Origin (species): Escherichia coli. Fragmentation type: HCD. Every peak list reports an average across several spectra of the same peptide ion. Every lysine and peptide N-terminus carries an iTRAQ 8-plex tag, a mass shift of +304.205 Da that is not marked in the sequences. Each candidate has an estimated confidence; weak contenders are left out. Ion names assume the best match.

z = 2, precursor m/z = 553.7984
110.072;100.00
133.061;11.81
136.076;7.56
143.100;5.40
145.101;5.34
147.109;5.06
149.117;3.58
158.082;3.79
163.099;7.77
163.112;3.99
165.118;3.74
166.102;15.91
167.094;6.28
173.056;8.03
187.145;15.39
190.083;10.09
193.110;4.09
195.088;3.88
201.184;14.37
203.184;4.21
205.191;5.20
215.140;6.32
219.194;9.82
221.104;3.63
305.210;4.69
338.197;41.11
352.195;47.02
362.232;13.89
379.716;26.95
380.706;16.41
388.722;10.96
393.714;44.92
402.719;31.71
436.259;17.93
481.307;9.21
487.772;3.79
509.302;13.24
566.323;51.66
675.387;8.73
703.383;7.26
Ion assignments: 110.072 immonium H | 133.061 y_1 | 167.094 internal-GH-CO | 173.056 y_2-NH3 | 187.145 internal-TL-CO | 190.083 y_2 | 195.088 internal-GH | 215.140 internal-TL | 305.210 whole tag | 352.195 b_4²⁺ | 362.232 b_1 | 393.714 b_5-H2O²⁺ | 402.719 b_5²⁺ | 481.307 a_2 | 487.772 b_7²⁺ | 509.302 b_2 | 566.323 b_3 | 675.387 a_4 | 703.383 b_4
Call: GFGHTLGN - very high
Chemical formula: C42[13C]7H75N14[15N]O14
Order not shown by the fragments: none